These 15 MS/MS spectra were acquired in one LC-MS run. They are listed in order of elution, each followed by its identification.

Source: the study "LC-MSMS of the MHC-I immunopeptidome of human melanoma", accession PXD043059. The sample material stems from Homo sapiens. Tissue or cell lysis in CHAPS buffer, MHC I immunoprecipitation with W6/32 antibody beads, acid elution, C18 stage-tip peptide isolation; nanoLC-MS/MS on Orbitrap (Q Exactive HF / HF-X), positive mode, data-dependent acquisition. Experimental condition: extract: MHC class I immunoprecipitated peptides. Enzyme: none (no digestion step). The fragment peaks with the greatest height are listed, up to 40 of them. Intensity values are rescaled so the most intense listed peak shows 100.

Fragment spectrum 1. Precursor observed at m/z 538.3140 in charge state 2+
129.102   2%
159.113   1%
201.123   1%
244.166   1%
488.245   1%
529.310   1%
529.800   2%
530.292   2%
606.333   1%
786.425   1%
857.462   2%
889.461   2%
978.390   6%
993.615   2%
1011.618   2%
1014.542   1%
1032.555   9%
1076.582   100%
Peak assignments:
prec-NH3++ 529.80
y1-H2O 129.10
a2 201.12
prec-H2O++ 529.31
y2 244.17
y5 606.33
Proposed sequence: EVIKSM[Oxidation]KPK
Estimated probability: 0.90
Modified residues: oxidation on M6 | Error: +2.5 ppm | Share of listed intensity explained: 7% | Cleavages seen: 2 of 8 | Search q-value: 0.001 | Taxon: Homo sapiens | Measured neutral mass: 1074.613 Da | Stretches of unproven order: E1-K4, S5-K7, P8-K9

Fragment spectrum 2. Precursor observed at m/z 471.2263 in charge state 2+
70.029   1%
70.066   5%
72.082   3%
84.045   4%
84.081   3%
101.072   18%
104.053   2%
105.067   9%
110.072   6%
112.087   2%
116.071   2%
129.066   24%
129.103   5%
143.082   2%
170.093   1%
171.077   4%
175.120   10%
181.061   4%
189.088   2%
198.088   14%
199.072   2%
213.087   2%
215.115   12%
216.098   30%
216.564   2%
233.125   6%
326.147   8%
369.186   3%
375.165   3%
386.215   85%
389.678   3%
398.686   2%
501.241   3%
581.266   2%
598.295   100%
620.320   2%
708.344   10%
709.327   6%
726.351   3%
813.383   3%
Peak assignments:
y5 598.30
y3 386.22
b3 216.10
b2 129.07
a2 101.07
b3-H2O 198.09
y1 175.12
y6-H2O 708.34
b4-H2O 326.15
y6-NH3 709.33
immonium P 70.07
immonium Q-NH3 84.05
y7 813.38
y3-NH3 369.19
y6 726.35
y4 501.24
y7-NH3++ 398.69
y5-NH3 581.27
immonium R-NH3 112.09
int(PD) 213.09
Proposed sequence: GASQPDPNR
Estimated probability: 0.99
Modified residues: none | Error: +1.9 ppm | Share of listed intensity explained: 82% | Cleavages seen: 6 of 8 | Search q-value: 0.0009 | Taxon: Homo sapiens | Measured neutral mass: 940.438 Da | Stretches of unproven order: G1-A2, P7-N8

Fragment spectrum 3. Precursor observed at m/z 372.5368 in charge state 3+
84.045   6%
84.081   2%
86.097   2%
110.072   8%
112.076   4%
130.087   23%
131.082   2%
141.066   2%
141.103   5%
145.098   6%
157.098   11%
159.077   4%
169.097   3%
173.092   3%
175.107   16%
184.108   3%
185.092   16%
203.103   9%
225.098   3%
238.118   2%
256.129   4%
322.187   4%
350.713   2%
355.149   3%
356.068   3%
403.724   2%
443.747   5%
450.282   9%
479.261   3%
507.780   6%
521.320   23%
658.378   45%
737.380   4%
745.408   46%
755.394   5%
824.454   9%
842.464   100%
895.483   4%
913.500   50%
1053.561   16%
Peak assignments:
y7 842.46
y8 913.50
y6 745.41
y5 658.38
y4 521.32
b2-H2O 185.09
a2 175.11
y7-H2O 824.45
b2 203.10
y3 450.28
immonium H 110.07
y9++ 507.78
int(TA-CO) 145.10
int(AP-CO) 141.10
b3-H2O 256.13
y2 322.19
y8-H2O 895.48
int(AP) 169.10
int(SH) 225.10
int(TA) 173.09
immonium K-NH3 84.08
Proposed sequence: TTAPSHAKFR
Estimated probability: 0.99
Modified residues: none | Error: +0.2 ppm | Share of listed intensity explained: 78% | Cleavages seen: 8 of 9 | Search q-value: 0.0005 | Taxon: Homo sapiens | Measured neutral mass: 1114.589 Da | Stretches of unproven order: F9-R10

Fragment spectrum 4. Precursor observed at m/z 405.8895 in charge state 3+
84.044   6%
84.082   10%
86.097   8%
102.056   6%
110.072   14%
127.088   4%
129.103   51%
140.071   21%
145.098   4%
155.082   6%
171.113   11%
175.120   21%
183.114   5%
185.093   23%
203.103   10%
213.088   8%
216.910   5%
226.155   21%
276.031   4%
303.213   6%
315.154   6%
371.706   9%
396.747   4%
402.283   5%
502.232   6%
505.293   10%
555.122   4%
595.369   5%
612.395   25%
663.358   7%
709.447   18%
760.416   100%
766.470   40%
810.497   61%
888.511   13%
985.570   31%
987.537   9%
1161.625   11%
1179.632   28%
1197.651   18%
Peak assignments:
y7 760.42
y9 985.57
y1 175.12
y8 888.51
y4 505.29
immonium K-NH3 84.08
a2 203.10
y7-H2O++ 371.71
b2-H2O 213.09
y6 663.36
a1 102.06
immonium E-H2O 84.04
y2 303.21
y3 402.28
Proposed sequence: ETPKPGTCVKR
Estimated probability: 0.99
Modified residues: none | Error: +2.1 ppm | Share of listed intensity explained: 37% | Cleavages seen: 8 of 10 | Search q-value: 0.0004 | Taxon: Homo sapiens | Measured neutral mass: 1214.647 Da | Stretches of unproven order: E1-T2, G6-T7

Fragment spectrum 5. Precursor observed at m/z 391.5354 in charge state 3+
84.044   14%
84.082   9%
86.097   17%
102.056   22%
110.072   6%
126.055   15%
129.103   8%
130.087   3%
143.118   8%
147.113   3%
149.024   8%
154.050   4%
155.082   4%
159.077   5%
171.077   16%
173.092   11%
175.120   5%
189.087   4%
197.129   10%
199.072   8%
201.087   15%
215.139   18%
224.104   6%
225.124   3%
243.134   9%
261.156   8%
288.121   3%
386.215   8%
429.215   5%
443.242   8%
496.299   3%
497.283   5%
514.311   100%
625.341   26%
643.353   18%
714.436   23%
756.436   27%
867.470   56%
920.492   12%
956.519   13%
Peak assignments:
y4 514.31
y7-H2O 867.47
y6 756.44
y5-H2O 625.34
a1 102.06
int(EI-CO) 215.14
y5 643.35
immonium L/I 86.10
int(AE) 201.09
immonium E-H2O 84.04
y8 956.52
int(AE-CO) 173.09
int(EI) 243.13
immonium K-NH3 84.08
y1-H2O 129.10
y2 261.16
b2-H2O 199.07
y7++ 443.24
int(SA) 159.08
y4-NH3 497.28
a2 189.09
int(EI-H2O) 225.12
y1 147.11
y1-NH3 130.09
y4-H2O 496.30
b3 288.12
Proposed sequence: ESAEIEPRNK
Estimated probability: 0.99
Modified residues: none | Error: +0.9 ppm | Share of listed intensity explained: 76% | Cleavages seen: 7 of 9 | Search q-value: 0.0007 | Taxon: Homo sapiens | Measured neutral mass: 1171.584 Da | Stretches of unproven order: E1-S2, P7-R8

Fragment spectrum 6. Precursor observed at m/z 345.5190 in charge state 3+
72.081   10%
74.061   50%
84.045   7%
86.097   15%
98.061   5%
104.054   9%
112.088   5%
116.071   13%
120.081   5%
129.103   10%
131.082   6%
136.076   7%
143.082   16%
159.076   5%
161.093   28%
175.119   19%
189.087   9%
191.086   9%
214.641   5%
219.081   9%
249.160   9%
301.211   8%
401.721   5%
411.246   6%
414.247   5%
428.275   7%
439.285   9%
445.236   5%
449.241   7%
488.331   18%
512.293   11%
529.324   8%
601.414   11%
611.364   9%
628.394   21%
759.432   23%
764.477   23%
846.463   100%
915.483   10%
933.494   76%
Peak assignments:
immonium T 74.06
y1 175.12
immonium L/I 86.10
y4-NH3 512.29
immonium M 104.05
y4 529.32
y3 428.28
y3-NH3 411.25
y3++ 214.64
immonium R-NH3 112.09
Proposed sequence: SLAM[Oxidation]STRPR
Estimated probability: 0.90
Modified residues: oxidation on M4 | Error: +1.3 ppm | Share of listed intensity explained: 22% | Cleavages seen: 3 of 8 | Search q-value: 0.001 | Taxon: Homo sapiens | Measured neutral mass: 1033.535 Da | Stretches of unproven order: S1-S5, R7-P8

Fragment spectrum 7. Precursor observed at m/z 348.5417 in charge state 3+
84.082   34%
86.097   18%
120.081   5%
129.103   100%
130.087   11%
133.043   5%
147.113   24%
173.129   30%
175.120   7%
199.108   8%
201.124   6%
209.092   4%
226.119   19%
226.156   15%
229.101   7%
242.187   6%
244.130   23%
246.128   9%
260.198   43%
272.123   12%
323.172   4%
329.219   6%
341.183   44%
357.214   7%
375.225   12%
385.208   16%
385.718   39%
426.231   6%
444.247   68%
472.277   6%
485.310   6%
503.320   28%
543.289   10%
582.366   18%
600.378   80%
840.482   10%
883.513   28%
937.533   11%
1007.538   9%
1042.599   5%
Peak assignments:
y1-H2O 129.10
y5 600.38
b4 444.25
int(KDP) 341.18
y2 260.20
immonium K-NH3 84.08
a2 173.13
y4 503.32
y1 147.11
int(KD) 244.13
immonium L/I 86.10
y5-H2O 582.37
int(PK) 226.16
y3 375.23
y1-NH3 130.09
y3-H2O 357.21
y2-H2O 242.19
y4-H2O 485.31
b2 201.12
b3 329.22
Proposed sequence: SIKDPKDLK
Estimated probability: 0.99
Modified residues: none | Error: +1.0 ppm | Share of listed intensity explained: 73% | Cleavages seen: 7 of 8 | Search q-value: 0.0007 | Taxon: Homo sapiens | Measured neutral mass: 1042.603 Da | Stretches of unproven order: S1-I2

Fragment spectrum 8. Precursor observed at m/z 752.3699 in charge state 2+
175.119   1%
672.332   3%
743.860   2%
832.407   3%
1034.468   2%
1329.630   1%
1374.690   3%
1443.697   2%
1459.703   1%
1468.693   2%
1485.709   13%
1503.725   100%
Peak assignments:
prec 1503.73
y7 832.41
y12 1374.69
b6 672.33
y9 1034.47
prec-NH3++ 743.86
b12 1329.63
y1 175.12
Proposed sequence: EAIRSDTSGHFQR
Estimated probability: 0.90
Modified residues: none | Error: +1.8 ppm | Share of listed intensity explained: 87% | Cleavages seen: 4 of 12 | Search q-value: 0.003 | Taxon: Homo sapiens | Measured neutral mass: 1502.725 Da | Stretches of unproven order: A2-R4, S5-D6, T7-Q12

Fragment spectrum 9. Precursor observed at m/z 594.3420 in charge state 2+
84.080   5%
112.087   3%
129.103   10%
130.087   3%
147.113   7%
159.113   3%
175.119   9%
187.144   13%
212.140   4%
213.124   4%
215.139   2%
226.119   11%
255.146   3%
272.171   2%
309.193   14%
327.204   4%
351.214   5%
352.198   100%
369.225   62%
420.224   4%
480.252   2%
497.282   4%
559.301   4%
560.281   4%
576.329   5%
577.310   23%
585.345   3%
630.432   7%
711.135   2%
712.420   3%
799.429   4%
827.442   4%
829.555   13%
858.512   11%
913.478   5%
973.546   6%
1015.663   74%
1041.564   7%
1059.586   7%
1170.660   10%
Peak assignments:
a2 187.14
y7 858.51
y1-H2O 129.10
b9 1041.56
y1 147.11
y8 973.55
b8 913.48
immonium K-NH3 84.08
b7 799.43
y1-NH3 130.09
prec-H2O++ 585.35
immonium R-NH3 112.09
b2 215.14
Proposed sequence: TIDERAINKK
Estimated probability: 0.90
Modified residues: none | Error: +2.1 ppm | Share of listed intensity explained: 17% | Cleavages seen: 5 of 9 | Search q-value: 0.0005 | Measured neutral mass: 1186.669 Da | Stretches of unproven order: T1-I2, E4-I7

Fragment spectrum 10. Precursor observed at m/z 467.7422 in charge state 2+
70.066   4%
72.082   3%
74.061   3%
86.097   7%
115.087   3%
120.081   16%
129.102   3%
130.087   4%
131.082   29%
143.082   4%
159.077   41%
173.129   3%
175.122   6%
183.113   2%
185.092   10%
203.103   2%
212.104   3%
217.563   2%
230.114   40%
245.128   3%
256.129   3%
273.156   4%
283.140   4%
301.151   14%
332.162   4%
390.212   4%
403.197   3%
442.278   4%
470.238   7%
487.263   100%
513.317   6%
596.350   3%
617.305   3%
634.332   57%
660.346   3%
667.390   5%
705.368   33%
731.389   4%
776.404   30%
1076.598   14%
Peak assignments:
y4 487.26
y5 634.33
b2 159.08
b3 230.11
y6 705.37
y7 776.40
a2 131.08
immonium F 120.08
b4 301.15
int(PS) 185.09
y4-NH3 470.24
y1 175.12
b4-H2O 283.14
int(AA) 143.08
immonium P 70.07
int(FPS) 332.16
a4 273.16
y3 390.21
int(AA-CO) 115.09
b3-H2O 212.10
int(FP) 245.13
y5-NH3 617.31
int(AFPS) 403.20
Proposed sequence: SAAAFPSQR
Estimated probability: 0.99
Modified residues: none | Error: +3.2 ppm | Share of listed intensity explained: 85% | Cleavages seen: 6 of 8 | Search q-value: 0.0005 | Taxon: Homo sapiens | Measured neutral mass: 933.470 Da | Stretches of unproven order: S1-A2, S7-Q8

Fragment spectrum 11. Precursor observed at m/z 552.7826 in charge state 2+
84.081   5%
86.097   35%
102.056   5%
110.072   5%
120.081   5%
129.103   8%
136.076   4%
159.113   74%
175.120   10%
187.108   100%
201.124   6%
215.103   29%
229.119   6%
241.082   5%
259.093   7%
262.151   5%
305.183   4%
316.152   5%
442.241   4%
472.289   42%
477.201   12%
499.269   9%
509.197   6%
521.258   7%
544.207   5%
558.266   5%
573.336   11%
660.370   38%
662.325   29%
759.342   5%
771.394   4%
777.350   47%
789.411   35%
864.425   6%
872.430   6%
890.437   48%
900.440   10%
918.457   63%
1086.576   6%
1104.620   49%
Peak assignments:
b2 187.11
a2 159.11
y8 918.46
y4 472.29
y6 660.37
immonium L/I 86.10
y7 789.41
y5 573.34
y1 175.12
y8-H2O 900.44
int(EE) 259.09
int(VE) 229.12
int(IS) 201.12
y2 262.15
immonium E 102.06
b3 316.15
int(EE-H2O) 241.08
y7-H2O 771.39
Proposed sequence: SVEESTPISR
Estimated probability: 0.99
Modified residues: none | Error: +4.3 ppm | Share of listed intensity explained: 60% | Cleavages seen: 7 of 9 | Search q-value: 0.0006 | Taxon: Homo sapiens | Measured neutral mass: 1103.551 Da | Stretches of unproven order: S1-V2, P7-I8

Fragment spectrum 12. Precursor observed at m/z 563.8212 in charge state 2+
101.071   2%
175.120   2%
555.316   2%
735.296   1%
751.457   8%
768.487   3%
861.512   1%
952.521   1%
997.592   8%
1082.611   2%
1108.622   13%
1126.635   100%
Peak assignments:
prec 1126.64
y9 997.59
y7-NH3 751.46
y7 768.49
immonium Q 101.07
y1 175.12
prec-NH3++ 555.32
b9 952.52
Proposed sequence: ETQPGRLLGR
Estimated probability: 0.90
Modified residues: none | Error: +2.1 ppm | Share of listed intensity explained: 88% | Cleavages seen: 3 of 9 | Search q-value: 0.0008 | Taxon: Homo sapiens | Measured neutral mass: 1125.628 Da | Stretches of unproven order: T2-Q3, P4-G9

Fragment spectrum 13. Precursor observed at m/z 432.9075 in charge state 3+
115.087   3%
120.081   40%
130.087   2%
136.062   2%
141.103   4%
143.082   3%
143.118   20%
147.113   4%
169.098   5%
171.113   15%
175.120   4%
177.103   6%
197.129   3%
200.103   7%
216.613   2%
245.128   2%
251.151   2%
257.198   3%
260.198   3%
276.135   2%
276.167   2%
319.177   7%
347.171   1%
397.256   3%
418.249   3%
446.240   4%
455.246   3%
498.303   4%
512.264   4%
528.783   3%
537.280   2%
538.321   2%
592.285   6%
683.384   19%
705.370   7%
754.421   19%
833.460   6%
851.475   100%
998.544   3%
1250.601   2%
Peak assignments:
y8 851.48
immonium F 120.08
a2 143.12
y6 683.38
y7 754.42
b2 171.11
int(AAG) 200.10
int(PAGQTH) 592.29
y8-H2O 833.46
int(PA) 169.10
b5 446.24
y4 498.30
y1 147.11
int(PA-CO) 141.10
y9 998.54
y3 397.26
int(AA) 143.08
int(AA-CO) 115.09
y2 260.20
int(AGF) 276.14
int(FP) 245.13
y1-NH3 130.09
int(HL) 251.15
int(AAGF) 347.17
Proposed sequence: VAAGFPAGQTHLK
Estimated probability: 0.99
Modified residues: none | Error: +1.6 ppm | Share of listed intensity explained: 83% | Cleavages seen: 9 of 12 | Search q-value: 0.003 | Taxon: Homo sapiens | Measured neutral mass: 1295.701 Da | Stretches of unproven order: V1-A2, A3-G4, G8-Q9

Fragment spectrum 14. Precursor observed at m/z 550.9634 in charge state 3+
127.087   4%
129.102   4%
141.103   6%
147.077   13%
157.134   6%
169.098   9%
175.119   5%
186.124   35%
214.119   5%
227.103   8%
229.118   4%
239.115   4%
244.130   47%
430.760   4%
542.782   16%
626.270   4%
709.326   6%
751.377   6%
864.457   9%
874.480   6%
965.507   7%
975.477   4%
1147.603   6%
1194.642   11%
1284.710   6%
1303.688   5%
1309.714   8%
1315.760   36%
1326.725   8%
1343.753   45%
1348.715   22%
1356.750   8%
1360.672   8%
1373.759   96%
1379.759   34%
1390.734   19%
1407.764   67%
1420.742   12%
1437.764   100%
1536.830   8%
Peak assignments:
y12 1437.76
y12-CH4SO 1373.76
b12 1407.76
y2 244.13
b12-CH4SO 1343.75
a2 186.12
a12 1379.76
y11-H2O 1348.72
b12-NH3 1390.73
y1 147.08
y12-NH3 1420.74
y2-NH3 227.10
y13 1536.83
b2 214.12
Proposed sequence: NVARPM[Oxidation]VQRLPEPQ
Estimated probability: 0.90
Modified residues: oxidation on M6 | Error: +0.7 ppm | Share of listed intensity explained: 72% | Cleavages seen: 4 of 13 | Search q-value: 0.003 | Taxon: Homo sapiens | Measured neutral mass: 1649.868 Da | Stretches of unproven order: A3-E12

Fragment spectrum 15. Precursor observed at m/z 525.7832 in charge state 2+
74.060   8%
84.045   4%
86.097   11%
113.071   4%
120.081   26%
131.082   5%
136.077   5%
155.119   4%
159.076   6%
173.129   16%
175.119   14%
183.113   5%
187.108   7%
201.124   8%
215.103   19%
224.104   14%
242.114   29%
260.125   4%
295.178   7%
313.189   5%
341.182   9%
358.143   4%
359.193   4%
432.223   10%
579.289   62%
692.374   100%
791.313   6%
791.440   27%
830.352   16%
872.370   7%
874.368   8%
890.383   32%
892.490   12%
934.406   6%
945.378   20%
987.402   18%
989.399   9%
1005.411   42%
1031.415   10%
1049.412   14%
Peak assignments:
y5 692.37
y4 579.29
b3-H2O 242.11
y6 791.44
immonium F 120.08
int(TV-CO) 173.13
y1 175.12
y7 892.49
immonium L/I 86.10
y3 432.22
b4-H2O 341.18
immonium T 74.06
int(TV) 201.12
b2 159.08
a2 131.08
int(TV-H2O) 183.11
b3 260.13
immonium E-H2O 84.05
b4 359.19
Proposed sequence: GTTVIFQER
Estimated probability: 0.99
Modified residues: none | Error: +1.2 ppm | Share of listed intensity explained: 58% | Cleavages seen: 6 of 8 | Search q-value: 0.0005 | Taxon: Homo sapiens | Measured neutral mass: 1049.552 Da | Stretches of unproven order: G1-T2, Q7-E8